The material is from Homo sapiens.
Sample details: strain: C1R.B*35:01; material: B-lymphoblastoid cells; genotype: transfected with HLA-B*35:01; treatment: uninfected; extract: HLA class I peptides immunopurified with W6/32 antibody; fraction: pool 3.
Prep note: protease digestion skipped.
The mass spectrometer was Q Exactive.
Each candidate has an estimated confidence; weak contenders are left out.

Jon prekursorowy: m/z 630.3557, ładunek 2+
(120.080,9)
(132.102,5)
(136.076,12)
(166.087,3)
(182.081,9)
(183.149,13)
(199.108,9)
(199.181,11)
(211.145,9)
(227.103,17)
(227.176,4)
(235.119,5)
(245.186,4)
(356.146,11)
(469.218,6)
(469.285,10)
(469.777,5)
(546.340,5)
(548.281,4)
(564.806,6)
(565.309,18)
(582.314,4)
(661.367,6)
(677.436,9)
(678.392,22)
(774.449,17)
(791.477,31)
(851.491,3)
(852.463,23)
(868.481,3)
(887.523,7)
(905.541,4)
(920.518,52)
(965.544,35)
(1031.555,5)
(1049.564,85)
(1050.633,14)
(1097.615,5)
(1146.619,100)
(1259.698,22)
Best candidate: LPEELLRNLY - high
Modifications: none
Theoretical neutral mass: 1258.6921 Da
Matched intensity: 81%
Bonds covered: 9 of 9
Order taken from the database: none
What each peak is: {"136.076": "Imm-Y", "182.081": "y1", "183.149": "a2", "199.108": "int. PE-CO", "199.181": "int. LL-CO", "211.145": "b2", "227.103": "int. PE", "227.176": "int. LL", "356.146": "int. PEE", "548.281": "y4-NH3", "564.806": "y9-H2O++", "565.309": "y4", "582.314": "b5", "661.367": "y5-NH3", "678.392": "y5", "774.449": "y6-NH3", "791.477": "y6", "851.491": "b7", "920.518": "y7", "965.544": "b8", "1031.555": "y8-H2O", "1049.564": "y8", "1146.619": "y9", "1259.698": "precursor"}